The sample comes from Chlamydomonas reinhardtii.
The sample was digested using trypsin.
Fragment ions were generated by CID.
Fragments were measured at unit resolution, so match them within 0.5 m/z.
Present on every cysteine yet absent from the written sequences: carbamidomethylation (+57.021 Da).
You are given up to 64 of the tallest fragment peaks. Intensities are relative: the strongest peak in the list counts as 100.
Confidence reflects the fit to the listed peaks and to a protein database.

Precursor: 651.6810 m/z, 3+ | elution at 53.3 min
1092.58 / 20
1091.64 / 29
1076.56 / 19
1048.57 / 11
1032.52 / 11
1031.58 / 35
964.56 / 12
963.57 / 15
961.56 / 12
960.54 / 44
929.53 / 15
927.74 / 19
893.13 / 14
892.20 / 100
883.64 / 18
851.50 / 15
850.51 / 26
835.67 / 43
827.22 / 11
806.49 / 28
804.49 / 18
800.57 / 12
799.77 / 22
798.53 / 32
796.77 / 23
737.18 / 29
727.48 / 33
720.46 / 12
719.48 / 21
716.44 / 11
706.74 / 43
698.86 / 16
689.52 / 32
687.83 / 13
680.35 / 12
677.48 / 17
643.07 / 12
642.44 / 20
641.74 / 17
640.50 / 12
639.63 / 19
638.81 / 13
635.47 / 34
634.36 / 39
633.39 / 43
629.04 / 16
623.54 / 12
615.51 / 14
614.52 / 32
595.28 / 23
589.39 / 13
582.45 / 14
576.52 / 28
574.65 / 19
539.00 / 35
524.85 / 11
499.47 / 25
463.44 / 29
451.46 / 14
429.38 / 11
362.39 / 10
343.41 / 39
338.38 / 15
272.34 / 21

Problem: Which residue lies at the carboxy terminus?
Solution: K, that is, lysine.

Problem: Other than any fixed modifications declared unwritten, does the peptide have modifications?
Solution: No.

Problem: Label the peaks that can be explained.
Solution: y3+ at 362.39, y4+ at 463.44, b10++ at 524.85, b11++ at 574.65, y5+ at 576.52, y16+++ or b6-NH3+ at 595.28, b12++ at 638.81, y6+ at 677.48, b13++ at 689.52, b14-H2O++ at 737.18, b15++ at 796.77, y7+ at 806.49, y15++ at 835.67, y16++ at 892.20, y17++ at 927.74, b10+ at 1048.57, y10+ at 1091.64, y10+ isotope at 1092.58

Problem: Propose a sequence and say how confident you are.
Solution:
- VALAEQLHDAVETITSQK (confidence 0.99)

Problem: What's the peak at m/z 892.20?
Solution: m/z 892.20 corresponds to y16++, i.e. the last 16 residues (LAEQLHDAVETITSQK), charge 2+.

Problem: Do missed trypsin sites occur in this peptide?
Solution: Zero.